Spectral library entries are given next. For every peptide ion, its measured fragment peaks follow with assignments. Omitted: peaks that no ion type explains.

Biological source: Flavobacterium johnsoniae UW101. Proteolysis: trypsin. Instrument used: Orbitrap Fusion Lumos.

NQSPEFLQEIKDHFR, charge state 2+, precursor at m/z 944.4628
175.118	15	y1
185.091	6	internal SP
199.106	7	internal PE-CO
226.081	40	b2-NH3
227.101	27	internal PE
243.107	57	b2
296.122	7	internal SPE-H2O
312.129	5	b3-H2O
313.113	7	b3-NH3
314.133	11	internal SPE
322.186	12	y2
330.139	17	b3
374.169	25	internal PEF
442.217	6	y3-NH3
459.244	100	y3
461.200	6	internal SPEF
487.252	5	internal PEFL
574.271	22	y4
615.310	5	internal PEFLQ
666.852	7	y10++
685.338	5	y5-NH3
702.363	22	y5
744.350	7	internal PEFLQE
779.898	14	y12++
815.446	28	y6
823.412	5	y13++
926.475	5	y7-H2O
1054.535	7	y8-H2O
1055.522	16	y8-NH3
1072.544	43	y8
1185.626	38	y9
1332.693	26	y10
1461.734	11	y11
1540.780	5	y12-H2O
1541.764	7	y12-NH3
1558.785	52	y12
1645.816	16	y13
Chance of being right: 0.99

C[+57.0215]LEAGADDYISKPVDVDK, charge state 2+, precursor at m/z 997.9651
169.133	4	internal PV-CO
197.128	5	internal PV
216.133	10	internal SK
246.126	100	a2
262.138	13	y2
274.120	40	b2
312.154	19	internal PVD
315.129	4	internal AGAD
359.118	4	internal GADD
361.206	9	y3
394.124	5	internal DDY
403.162	42	b3
411.222	11	internal PVDV
474.199	6	b4
476.233	14	y4
526.247	13	internal PVDVD
575.302	4	y5
654.342	7	y6-H2O
672.352	84	y6
800.445	11	y7
887.476	27	y8
1000.560	10	y9
1163.624	9	y10
1278.643	5	y11
1279.646	7	y11 13C
1393.667	6	y12
1394.670	7	y12 13C
1521.723	12	y14
1592.767	7	y15
Chance of being right: 0.99

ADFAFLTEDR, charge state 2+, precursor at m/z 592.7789
120.080	100	Imm-F
175.118	53	y1
219.111	20	internal FA
235.107	14	internal DF-CO
263.100	12	internal DF
290.145	20	y2
334.139	29	b3
520.229	26	y4
633.318	40	y5
780.385	62	y6
851.419	34	y7
Chance of being right: 0.99

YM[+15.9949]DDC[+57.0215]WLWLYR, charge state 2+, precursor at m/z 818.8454
136.074	100	Imm-Y
175.118	56	y1
276.064	21	internal DC[+57.0215]
321.153	30	y2-NH3
338.179	25	y2
451.265	63	y3
637.342	79	y4
750.422	59	y5
936.498	27	y6
1096.531	62	y7
1326.591	66	y9
Chance of being right: 0.99